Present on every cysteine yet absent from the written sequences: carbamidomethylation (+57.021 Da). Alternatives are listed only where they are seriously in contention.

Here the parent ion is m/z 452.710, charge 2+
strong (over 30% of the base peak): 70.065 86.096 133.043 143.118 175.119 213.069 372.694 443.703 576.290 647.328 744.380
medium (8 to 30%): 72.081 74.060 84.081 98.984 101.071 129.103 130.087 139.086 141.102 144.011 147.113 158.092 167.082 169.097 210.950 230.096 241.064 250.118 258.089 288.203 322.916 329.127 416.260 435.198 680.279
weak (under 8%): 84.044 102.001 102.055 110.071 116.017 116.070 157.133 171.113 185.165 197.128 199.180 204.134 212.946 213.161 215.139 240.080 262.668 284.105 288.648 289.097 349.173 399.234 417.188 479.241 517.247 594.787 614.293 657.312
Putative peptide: CPACQLR (confidence 99%)
Mods: only the fixed ones | Chemical formula: C35H61N13O11S2 | Monoisotopic mass: 903.4055 Da | Explained intensity: 64% | Protein match: 7-cyano-7-deazaguanine synthase (queC, O25356) | Taxon: Helicobacter pylori | Neutral mass: 903.405 Da | Residues the ladder does not order: none
Fragment annotation: 175.119 [y1] | 288.203 [y2] | 416.260 [y3] | 576.290 [y4] | 288.648 [y4^2+] | 647.328 [y5] | 744.380 [y6] | 372.694 [y6^2+] | 258.089 [b2] | 329.127 [b3] | 158.092 [y1-17] | 399.234 [y3-17] | 240.080 [b2-18] | 133.043 [a1] | 230.096 [a2] | 443.703 [p-18^2+] | 141.102 [internal PA-28] | 169.097 [internal PA] | 289.097 [internal CQ] | 70.065 [P immonium] | 84.044 [Q-17 immonium] | 86.096 [L/I immonium] | 101.071 [Q immonium]

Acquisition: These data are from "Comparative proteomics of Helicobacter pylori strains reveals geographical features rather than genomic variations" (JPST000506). For digestion, trypsin was used.